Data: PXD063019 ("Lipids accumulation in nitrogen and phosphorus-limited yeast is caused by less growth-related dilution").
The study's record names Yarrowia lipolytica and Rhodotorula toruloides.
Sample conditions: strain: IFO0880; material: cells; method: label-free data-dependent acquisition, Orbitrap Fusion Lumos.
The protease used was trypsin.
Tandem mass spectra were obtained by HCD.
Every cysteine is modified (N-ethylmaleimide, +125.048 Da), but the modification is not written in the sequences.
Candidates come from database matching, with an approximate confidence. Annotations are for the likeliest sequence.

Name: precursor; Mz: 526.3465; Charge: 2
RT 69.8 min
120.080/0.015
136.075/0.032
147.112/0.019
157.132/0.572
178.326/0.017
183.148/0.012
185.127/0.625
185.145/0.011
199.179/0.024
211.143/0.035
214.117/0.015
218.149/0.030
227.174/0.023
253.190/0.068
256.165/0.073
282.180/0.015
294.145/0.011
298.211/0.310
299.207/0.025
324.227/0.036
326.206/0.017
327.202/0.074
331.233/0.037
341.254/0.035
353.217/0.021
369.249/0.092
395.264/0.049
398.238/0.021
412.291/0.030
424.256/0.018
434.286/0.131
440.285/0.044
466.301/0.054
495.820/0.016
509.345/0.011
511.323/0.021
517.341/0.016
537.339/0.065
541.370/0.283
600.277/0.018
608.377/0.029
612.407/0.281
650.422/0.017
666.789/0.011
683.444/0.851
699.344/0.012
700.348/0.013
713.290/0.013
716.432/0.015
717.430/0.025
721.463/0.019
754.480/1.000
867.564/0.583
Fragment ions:
y1 +K: 147.112
y2 +A: 218.149
y3 +L: 331.233
y5 +PL: 541.370
y6 +A: 612.407
y7 +A: 683.444
y8 +A: 754.480
y9 +L: 867.564
y9++: 434.286
b2 +AL: 185.127
b3 +L: 298.211
b4 +A: 369.249
b5 +A: 440.285
b6 +A: 511.323
b7 +P: 608.377
b8 +L: 721.463
a2: 157.132
a4: 341.254
a5: 412.291
prec-H2O++: 517.341
internal PL-CO: 183.148
internal LL-CO: 199.179
internal PL: 211.143
internal AAA: 214.117
internal LL: 227.174
internal LAA: 256.165
internal APL: 282.180
internal PLL: 324.227
internal LAAA: 327.202
internal AAPL: 353.217
internal APLL: 395.264
Peptide call: ALLAAAPLLAK
Chance of being right: 0.99
Elemental formula: C50H90N12O12 | Monoisotopic mass: 1050.6801 Da | Backbone bonds with an ion: 9 of 10 | Order not fixed by the main ion series: A1-L2